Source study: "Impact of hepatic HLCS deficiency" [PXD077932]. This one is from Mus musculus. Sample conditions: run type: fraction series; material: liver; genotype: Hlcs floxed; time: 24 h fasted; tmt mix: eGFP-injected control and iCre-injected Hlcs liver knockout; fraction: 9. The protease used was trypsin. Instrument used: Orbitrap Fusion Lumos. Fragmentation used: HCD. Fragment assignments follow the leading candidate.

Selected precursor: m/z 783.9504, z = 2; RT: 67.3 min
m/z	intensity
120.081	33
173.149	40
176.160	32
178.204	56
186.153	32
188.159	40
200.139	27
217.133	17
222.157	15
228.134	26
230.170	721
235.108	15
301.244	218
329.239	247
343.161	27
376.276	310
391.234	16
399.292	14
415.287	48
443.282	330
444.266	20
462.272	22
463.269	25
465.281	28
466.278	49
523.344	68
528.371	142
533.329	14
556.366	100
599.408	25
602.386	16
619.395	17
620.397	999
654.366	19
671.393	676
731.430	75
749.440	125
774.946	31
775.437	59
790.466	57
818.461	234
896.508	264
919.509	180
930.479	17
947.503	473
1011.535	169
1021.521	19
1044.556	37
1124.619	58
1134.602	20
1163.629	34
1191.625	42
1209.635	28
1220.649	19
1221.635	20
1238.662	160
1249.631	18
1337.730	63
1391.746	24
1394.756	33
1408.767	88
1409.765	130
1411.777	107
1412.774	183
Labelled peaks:
- y3, 620.397
- tag ion, 230.170
- b4, 671.393
- b6, 947.503
- b2, 443.282
- y1, 376.276
- y5, 896.508
- b1, 329.239
- b5, 818.461
- a1, 301.244
- a6, 919.509
- y6, 1011.535
- y8, 1238.662
- a3, 528.371
- y4, 749.440
- b3, 556.366
- y4-H2O, 731.430
- y2, 523.344
- parent-NH3²⁺, 775.437
- y7, 1124.619
- a5, 790.466
- a2, 415.287
- b8, 1191.625
- b7, 1044.556
- a8, 1163.629
- F immonium, 120.081
- parent-H2O²⁺, 774.946
- NI-CO internal, 200.139
- NID internal, 343.161
- NI internal, 228.134
- y8-NH3, 1221.635
- y8-H2O, 1220.649
- b4-NH3, 654.366
- b6-NH3, 930.479
- y3-H2O, 602.386
Best match: (+229.16)-VNIDFEPFK(+229.16)
ID confidence: confident
Modifications: a TMT 6/10/11-plex tag on the N-terminus and a TMT 6/10/11-plex tag on K9
Formula: C69[13C]8H117N13[15N]2O19
Error: +0.2 ppm
Explained intensity: 84%
Bond coverage: 8 of 8
From protein: Eukaryotic peptide chain release factor subunit 1 (Etf1, Q8BWY3)
Position in protein: 110-118
Neutral mass: 1565.886 Da
Order not fixed by the main ion series: none